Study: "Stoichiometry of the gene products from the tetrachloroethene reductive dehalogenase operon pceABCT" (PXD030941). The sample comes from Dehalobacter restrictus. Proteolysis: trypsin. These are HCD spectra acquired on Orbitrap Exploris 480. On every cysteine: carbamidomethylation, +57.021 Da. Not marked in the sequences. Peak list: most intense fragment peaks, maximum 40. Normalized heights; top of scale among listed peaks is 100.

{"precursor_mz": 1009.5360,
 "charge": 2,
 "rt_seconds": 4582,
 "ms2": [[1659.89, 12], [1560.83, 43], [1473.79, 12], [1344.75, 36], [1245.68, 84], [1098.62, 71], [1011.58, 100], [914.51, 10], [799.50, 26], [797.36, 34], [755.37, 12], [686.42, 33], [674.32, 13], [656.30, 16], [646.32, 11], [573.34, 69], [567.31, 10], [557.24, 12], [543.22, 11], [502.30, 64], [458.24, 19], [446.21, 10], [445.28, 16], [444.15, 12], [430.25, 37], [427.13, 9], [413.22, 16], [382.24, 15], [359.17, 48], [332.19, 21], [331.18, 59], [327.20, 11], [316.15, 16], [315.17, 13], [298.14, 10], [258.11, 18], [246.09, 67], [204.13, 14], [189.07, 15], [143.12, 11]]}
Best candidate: GMGLVSEVFSPDLLAGLQGK
Certainty: 99%
Mods: none; Elemental formula: C90H148N22O28S; Theoretical neutral mass: 2017.0554 Da; Share of listed intensity explained: 85%; Backbone bonds with an ion: 16 of 19; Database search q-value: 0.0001; Species: Dehalobacter restrictus; Stretches of unproven order: G1-M2, P11-D12, G19-K20
Fragment assignments:
189.07 b2
204.13 y2
246.09 b3
298.14 int. VSE-H2O
315.17 y3-NH3
316.15 int. VSE
331.18 a4
332.19 y3
359.17 b4
430.25 a5
445.28 y4
458.24 b5
502.30 y5
567.31 int. PDLLAG
573.34 y6
646.32 a7
656.30 b7-H2O
674.32 b7
686.42 y7
755.37 b8-H2O
799.50 y8
1011.58 y10
1098.62 y11
1245.68 y12
1344.75 y13
1473.79 y14
1560.83 y15
1659.89 y16